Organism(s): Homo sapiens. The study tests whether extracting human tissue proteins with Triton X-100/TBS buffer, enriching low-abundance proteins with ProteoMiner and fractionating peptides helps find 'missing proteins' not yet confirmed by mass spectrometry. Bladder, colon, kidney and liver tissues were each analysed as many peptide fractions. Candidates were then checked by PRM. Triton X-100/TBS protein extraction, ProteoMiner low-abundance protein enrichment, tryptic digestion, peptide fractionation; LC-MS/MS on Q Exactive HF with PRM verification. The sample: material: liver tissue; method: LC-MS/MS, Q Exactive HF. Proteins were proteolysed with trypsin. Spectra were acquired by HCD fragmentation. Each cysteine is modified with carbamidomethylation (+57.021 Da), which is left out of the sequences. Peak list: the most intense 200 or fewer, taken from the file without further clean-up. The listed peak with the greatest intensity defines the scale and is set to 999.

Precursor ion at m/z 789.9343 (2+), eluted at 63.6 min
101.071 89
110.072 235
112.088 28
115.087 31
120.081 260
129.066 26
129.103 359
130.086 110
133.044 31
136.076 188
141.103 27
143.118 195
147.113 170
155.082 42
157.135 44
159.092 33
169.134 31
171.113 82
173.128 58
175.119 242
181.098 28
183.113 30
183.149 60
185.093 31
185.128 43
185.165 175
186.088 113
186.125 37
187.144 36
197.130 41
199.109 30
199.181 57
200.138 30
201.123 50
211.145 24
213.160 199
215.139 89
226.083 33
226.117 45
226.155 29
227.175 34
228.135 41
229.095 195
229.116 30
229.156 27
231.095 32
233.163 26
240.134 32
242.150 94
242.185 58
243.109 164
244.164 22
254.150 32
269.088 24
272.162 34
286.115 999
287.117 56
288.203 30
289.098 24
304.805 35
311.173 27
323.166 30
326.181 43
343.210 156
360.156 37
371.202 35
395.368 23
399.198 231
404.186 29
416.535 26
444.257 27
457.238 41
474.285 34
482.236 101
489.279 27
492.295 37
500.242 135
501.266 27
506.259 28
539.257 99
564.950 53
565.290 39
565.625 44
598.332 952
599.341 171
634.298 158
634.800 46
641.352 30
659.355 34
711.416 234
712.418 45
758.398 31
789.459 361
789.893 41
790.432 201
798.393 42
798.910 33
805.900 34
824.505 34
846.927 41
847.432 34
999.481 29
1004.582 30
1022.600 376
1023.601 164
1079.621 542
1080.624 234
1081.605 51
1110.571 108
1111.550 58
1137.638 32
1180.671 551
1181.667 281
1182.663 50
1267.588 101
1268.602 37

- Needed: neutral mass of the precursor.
  The m/z less the proton mass (1.00728), all multiplied by 2, is 1577.854 Da.

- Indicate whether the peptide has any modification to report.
  Yes, the peptide has carbamylation on the N-terminus.

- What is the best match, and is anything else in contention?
  [+43.0058]-GQGLTGPTLLPGTPAR
P(correct): 99%

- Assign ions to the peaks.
  286.12 -> b3+ | 598.33 -> y6+ | 1180.67 -> y12+ | 1079.62 -> y11+ | 1022.60 -> y10+ | 1181.67 -> y12+ 13C | 175.12 -> y1+ | 711.42 -> y7+ | 1080.62 -> y11+ 13C | 399.20 -> b4+ | 143.12 -> int GL-CO | 229.10 -> b2+ | 1023.60 -> y10+ 13C | 343.21 -> y3+ | 500.24 -> b5+ | 186.09 -> int QG | 482.24 -> b5-H2O+ | 539.26 -> b6-H2O+ | 215.14 -> int LT | 101.07 -> Q immonium | 171.11 -> int GL | 183.15 -> int LP-CO | 199.18 -> int LL-CO | 287.12 -> b3+ 13C | 1182.66 -> y12+ 13C2 | 712.42 -> y7+ 13C | 326.18 -> y3-NH3+ | 155.08 -> int GP | 197.13 -> int LT-H2O | 187.14 -> int LT-CO | 371.20 -> a4+ | 824.51 -> y8+ | 227.18 -> int LL | 272.16 -> int GLT | 254.15 -> int GLT-H2O | 199.11 -> int PT | 1004.58 -> y10-H2O+ | 112.09 -> R-NH3 immonium | 181.10 -> int PT-H2O | 444.26 -> y4+ | 269.09 -> b3-NH3+ | 211.15 -> int LP

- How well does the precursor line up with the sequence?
  We calculate m/z 789.9336, so the error is +0.9 ppm.

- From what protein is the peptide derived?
  Peroxisomal bifunctional enzyme (EHHADH, Q08426), residues 536 to 551.

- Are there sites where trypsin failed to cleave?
  The peptide contains none.